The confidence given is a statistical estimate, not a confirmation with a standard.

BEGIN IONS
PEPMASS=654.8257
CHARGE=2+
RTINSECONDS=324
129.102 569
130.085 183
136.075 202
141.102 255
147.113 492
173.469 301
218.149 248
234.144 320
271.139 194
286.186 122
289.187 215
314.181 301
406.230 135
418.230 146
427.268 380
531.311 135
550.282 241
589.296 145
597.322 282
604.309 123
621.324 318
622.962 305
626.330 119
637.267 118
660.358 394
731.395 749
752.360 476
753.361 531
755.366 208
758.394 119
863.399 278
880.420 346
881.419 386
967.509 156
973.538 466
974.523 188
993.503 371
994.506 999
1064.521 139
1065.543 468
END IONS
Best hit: TSM[+15.9949]K[+114.0429]AELEAAK (0.99)
Formula: C53H93N15O21S; Theoretical neutral mass: 1307.6391 Da; Error: -1.7 ppm; Bonds covered: 9 of 10; Precursor neutral mass: 1307.637 Da; Order not shown by the fragments: S2-M3
What each peak is: y1-H2O (129.102), y1-NH3 (130.085), y1 (147.113), y2 (218.149), y3 (289.187), y4 (418.230), y5 (531.311), y10++ (604.309), y6 (660.358), y7 (731.395), y8 (973.538)

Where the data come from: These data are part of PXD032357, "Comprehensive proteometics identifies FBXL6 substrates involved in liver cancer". The sample derives from Mus musculus. Recorded for this sample: material: liver tissue; health: hepatocellular carcinoma. Enzyme: trypsin. Acquisition: HCD on Orbitrap Fusion.